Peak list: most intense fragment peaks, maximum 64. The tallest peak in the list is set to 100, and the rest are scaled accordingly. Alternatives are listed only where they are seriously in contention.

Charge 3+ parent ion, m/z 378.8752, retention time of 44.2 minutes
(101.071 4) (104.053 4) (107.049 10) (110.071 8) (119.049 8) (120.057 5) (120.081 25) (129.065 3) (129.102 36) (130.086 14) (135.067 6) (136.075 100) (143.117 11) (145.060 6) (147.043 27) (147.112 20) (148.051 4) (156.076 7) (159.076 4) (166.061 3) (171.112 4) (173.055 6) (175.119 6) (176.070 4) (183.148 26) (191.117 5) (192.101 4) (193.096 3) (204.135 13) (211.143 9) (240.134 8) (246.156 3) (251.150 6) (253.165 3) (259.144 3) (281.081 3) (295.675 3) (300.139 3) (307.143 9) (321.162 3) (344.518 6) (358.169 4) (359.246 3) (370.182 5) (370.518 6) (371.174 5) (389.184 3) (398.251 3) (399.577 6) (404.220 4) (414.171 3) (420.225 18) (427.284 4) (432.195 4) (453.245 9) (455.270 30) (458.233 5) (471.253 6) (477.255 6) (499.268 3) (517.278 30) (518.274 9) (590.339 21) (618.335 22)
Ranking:
- IRQGYPIGCK [99%]
PTMs: none
Intensity explained: 58%
Cleavages seen: 6 of 9
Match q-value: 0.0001
Order taken from the database: I1-Q3, G8-C9
Annotated peaks: y1 at 147.112; y3 at 307.143; y4 at 420.225; y5 at 517.278; y5(2+) at 259.144; b3 at 398.251; b4 at 455.270; b5 at 618.335; y1-18 at 129.102; y1-17 at 130.086; b2-17 at 253.165; b3-17(2+) at 191.117; a5 at 590.339; int(IG-28) at 143.117; int(IG) at 171.112; int(PI-28) at 183.148; int(PI) at 211.143; int(PIGC) at 371.174; Imm-Q at 101.071; Imm-Y at 136.075

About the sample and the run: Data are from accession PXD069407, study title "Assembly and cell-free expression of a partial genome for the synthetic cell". The protease used was trypsin. Tandem mass spectra were obtained on Q Exactive.